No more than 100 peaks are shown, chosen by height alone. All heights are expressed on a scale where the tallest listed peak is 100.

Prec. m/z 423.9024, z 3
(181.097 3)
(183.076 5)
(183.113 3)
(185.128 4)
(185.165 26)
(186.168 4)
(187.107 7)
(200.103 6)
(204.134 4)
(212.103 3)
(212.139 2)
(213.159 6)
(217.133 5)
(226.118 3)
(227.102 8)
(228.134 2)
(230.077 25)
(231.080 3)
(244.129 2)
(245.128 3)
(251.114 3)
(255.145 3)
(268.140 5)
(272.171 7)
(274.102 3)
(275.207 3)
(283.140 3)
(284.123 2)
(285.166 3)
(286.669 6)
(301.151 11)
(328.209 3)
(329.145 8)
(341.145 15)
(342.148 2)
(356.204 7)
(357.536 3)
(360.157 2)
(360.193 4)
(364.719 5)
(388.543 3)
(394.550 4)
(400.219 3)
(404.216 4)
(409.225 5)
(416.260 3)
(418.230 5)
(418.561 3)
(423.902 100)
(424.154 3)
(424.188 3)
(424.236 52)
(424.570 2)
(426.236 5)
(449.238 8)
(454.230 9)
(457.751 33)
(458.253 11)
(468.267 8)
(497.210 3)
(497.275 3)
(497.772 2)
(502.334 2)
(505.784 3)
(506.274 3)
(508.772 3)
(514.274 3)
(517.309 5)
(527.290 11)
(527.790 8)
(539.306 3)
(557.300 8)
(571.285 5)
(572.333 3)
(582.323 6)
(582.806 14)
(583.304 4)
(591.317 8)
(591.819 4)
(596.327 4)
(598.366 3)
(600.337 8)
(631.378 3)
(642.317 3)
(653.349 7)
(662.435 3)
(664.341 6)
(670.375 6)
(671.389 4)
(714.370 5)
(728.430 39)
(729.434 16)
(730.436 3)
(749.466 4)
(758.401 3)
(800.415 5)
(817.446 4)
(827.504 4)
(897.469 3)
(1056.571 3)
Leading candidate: AQRPFGGAGRPR (99%)
Mass error: +0.3 ppm | Backbone bonds with an ion: 6 of 11 | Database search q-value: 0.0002 | Source protein: succinate dehydrogenase (CT2042, Q8KAV9) | Residues: 114-125 | Taxon: Chlorobaculum tepidum | Precursor neutral mass: 1268.685 Da | Specificity: one end was not made by the enzyme | Residues the ladder does not order: A1-Q2, A8-R10, P11-R12
Ions assigned:
b2-NH3 183.08
b2 200.10
y2-NH3 255.15
y2 272.17
int(AGR) 285.17
a3 328.21
b3 356.20
y10^3+ 357.54
y8^2+ 409.23
precursor-NH3^3+ 418.23
precursor-NH3^3+ 13C 418.56
precursor^3+ 423.90
precursor^3+ 13C 424.24
precursor^3+ 13C2 424.57
y9-NH3^2+ 449.24
y9^2+ 457.75
int(RPFG) 458.25
y4-NH3 468.27
y10-NH3^2+ 527.29
y10-NH3^2+ 13C 527.79
y5-NH3 539.31
b5-H2O 582.32
y11-NH3^2+ 591.32
y11-NH3^2+ 13C 591.82
y6-NH3 596.33
y7-NH3 653.35
y7 670.38
b7 714.37
y8-NH3 800.42
y8 817.45
y9-NH3 897.47

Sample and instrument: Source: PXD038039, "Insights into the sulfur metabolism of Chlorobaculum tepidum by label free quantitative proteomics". Taxonomy: Chlorobaculum tepidum TLS. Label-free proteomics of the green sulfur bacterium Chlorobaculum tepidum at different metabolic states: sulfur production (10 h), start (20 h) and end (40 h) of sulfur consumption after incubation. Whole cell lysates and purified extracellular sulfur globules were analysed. Sample conditions: material: whole cell lysate; time: 40 hours post incubation. Digestion of the proteins employed trypsin. Tandem mass spectra were obtained by HCD.